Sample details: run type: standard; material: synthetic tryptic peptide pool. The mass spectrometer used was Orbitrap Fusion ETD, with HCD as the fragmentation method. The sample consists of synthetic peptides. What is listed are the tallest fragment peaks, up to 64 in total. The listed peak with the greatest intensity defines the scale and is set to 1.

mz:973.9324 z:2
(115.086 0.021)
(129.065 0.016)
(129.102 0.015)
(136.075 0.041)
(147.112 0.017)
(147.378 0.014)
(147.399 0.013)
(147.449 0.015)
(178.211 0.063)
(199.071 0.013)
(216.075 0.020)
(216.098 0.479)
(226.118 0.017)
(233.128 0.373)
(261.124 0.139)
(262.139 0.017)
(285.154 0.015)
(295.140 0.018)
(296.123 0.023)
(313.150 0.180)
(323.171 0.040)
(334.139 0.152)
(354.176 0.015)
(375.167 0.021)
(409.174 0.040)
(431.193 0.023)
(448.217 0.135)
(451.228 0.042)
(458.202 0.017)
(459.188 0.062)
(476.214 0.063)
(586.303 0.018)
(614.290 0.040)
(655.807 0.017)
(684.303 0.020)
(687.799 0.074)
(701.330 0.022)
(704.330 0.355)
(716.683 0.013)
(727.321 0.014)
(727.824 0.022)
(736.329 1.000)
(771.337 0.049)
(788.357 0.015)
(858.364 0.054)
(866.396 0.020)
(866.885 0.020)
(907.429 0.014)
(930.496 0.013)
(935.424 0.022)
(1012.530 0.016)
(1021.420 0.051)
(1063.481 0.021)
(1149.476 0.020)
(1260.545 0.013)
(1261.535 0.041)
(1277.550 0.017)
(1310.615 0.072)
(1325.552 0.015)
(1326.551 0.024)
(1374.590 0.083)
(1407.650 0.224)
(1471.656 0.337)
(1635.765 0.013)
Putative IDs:
1. TNPYPPQQYSSFQM[Oxidation]DK: secure
PTMs: oxidation on M14
Precursor error: -0.7 ppm
Matched peaks: 129.102 -> y1-H2O, 136.075 -> imm Y, 147.112 -> y1, 199.071 -> b2-NH3, 216.098 -> b2, 226.118 -> int. PQ, 233.128 -> int. PY-CO, 261.124 -> int. PY, 262.139 -> y2, 285.154 -> a3, 295.140 -> b3-H2O, 296.123 -> b3-NH3, 313.150 -> b3, 323.171 -> int. PPQ, 354.176 -> int. PQQ, 375.167 -> int. NPY, 409.174 -> y3, 448.217 -> a4, 451.228 -> int. PPQQ, 458.202 -> b4-H2O, 459.188 -> b4-NH3, 476.214 -> b4, 614.290 -> int. PPQQY, 655.807 -> y11-CH4SO²⁺, 684.303 -> y5, 687.799 -> y11²⁺, 701.330 -> int. PPQQYS, 704.330 -> y12-CH4SO²⁺, 727.321 -> y12-H2O²⁺, 727.824 -> y12-NH3²⁺, 736.329 -> y12²⁺, 771.337 -> y6, 858.364 -> y7, 866.396 -> y14²⁺, 866.885 -> y14²⁺ isotope, 1021.420 -> y8, 1149.476 -> y9, 1277.550 -> y10, 1310.615 -> y11-CH4SO, 1374.590 -> y11, 1407.650 -> y12-CH4SO, 1471.656 -> y12